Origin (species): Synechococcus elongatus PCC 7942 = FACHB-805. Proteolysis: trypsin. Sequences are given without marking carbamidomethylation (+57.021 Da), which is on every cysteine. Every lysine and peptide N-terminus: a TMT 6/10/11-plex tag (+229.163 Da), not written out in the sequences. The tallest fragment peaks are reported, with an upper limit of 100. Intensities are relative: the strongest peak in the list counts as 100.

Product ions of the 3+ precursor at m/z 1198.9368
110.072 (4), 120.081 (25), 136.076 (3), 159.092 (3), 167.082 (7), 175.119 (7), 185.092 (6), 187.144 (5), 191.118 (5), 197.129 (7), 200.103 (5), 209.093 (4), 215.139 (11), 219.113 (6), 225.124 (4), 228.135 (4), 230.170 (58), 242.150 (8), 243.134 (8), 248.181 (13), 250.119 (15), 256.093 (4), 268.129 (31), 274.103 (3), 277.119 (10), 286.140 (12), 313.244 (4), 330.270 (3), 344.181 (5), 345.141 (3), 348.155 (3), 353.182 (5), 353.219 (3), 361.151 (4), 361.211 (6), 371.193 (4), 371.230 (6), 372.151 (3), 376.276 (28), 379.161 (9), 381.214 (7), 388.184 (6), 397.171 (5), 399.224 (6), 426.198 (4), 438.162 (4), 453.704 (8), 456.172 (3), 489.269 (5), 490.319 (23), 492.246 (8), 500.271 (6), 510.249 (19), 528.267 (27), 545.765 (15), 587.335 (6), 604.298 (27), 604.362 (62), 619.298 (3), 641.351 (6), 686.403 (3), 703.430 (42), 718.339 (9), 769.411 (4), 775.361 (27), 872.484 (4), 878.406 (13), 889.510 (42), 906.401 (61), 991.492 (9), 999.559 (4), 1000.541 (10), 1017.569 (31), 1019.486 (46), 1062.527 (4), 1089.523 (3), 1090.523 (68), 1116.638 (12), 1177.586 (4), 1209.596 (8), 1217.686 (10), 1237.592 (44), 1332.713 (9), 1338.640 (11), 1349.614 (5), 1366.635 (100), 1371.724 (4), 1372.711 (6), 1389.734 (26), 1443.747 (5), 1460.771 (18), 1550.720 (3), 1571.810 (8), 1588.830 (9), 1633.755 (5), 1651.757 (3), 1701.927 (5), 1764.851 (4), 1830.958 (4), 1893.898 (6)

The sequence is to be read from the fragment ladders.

For precursor m/z 1198.9368 and charge 3+: neutral mass 3593.789 Da.

Here is the y series, read from the C-terminus and starting from water plus a proton (19.018):
y1 376.276: +357.258 = K(+229.16)
y2 490.319: +114.043 = N
y3 604.362: +114.043 = N
y4 703.430: +99.068 = V
y5 889.510: +186.080 = W
y6 1017.569: +128.059 = Q
y7 1116.638: +99.069 = V
y8 1217.686: +101.048 = T
y9 1332.713: +115.027 = D
y10 1389.734: +57.021 = G
y11 1460.771: +71.037 = A
y12 1588.830: +128.059 = Q
y13 1701.927: +113.097 = L/I
y14 1830.958: +129.031 = E
How far from the last y ion to MH+? 1763.84 = an unassigned stretch

b series, read from the N-terminus, starting from a proton (1.007):
b1 361.211: +360.204 = M with the terminal +229.16
b? 489.269: +128.058 = a gap consistent with Q, or A + G
b? 604.298: +115.029 = D
b? 718.339: +114.041 = N
b? 775.361: +57.022 = G
b? 906.401: +131.040 = M
b? 1019.486: +113.085 = L/I
b? 1090.523: +71.037 = A
b? 1237.592: +147.069 = F
b? 1366.635: +129.043 = E
b? 1550.720: +184.085 = a gap consistent with P + S
b? 1651.757: +101.037 = T
b? 1764.851: +113.094 = L/I
b? 1893.898: +129.047 = E

What the steps support is M[128.058]DNGMLAFE[184.085]TLELQAGDTVQWVNNK; they leave the rest open. I and L are not distinguished.

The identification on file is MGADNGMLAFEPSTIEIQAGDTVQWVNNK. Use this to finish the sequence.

128.058 Da is GA, whose residues add up to 128.059.
184.085 Da is PS, whose residues add up to 184.085.
Calculated mass 3593.790 Da; observed 3593.789 Da.

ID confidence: 99%
Peak labels: 1366.635: b11, 1090.523: b9, 604.362: y3, 906.401: b7, 230.170: cleaved tag, 1019.486: b8, 1237.592: b10, 889.510: y5, 703.430: y4, 268.129: int(PST-H2O), 1017.569: y6, 376.276: y1, 528.267: int(PSTIE), 604.298: b4, 775.361: b6, 1389.734: y10, 120.081: immonium F, 490.319: y2, 1460.771: y11, 878.406: a7, 1116.638: y7, 286.140: int(PST), 1338.640: a11, 215.139: int(TI), 1000.541: y6-NH3, 1217.686: y8, 277.119: int(FE), 1332.713: y9, 718.339: b5, 1588.830: y12, 991.492: a8, 1571.810: y12-NH3, 242.150: int(IQ), 1209.596: a10, 243.134: int(IE), 167.082: int(PS-H2O), 197.129: int(TI-H2O), 361.211: b1, 1372.711: y10-NH3, 587.335: y3-NH3, 641.351: int(PSTIEI), 399.224: int(PSTI), 219.113: int(AF), 185.092: int(PS), 1893.898: b16, 489.269: b3, 1443.747: y11-NH3, 1349.614: b11-NH3, 353.182: int(EIQ-H2O), 200.103: int(QA), 187.144: int(TI-CO), 344.181: int(TIE), 1633.755: b14-H2O, 191.118: int(AF-CO), 1701.927: y13, 872.484: y5-NH3, 225.124: int(IE-H2O), 1062.527: a9, 228.135: int(VQ), 1830.958: y14, 371.193: int(EIQ), 1371.724: y10-H2O, 256.093: int(GDT-H2O), 1764.851: b15, 1550.720: b13, 274.103: int(GDT), 372.151: int(QAGD), 1651.757: b14, 686.403: y4-NH3, 159.092: immonium W, 348.155: int(AFE), 345.141: int(AGDT)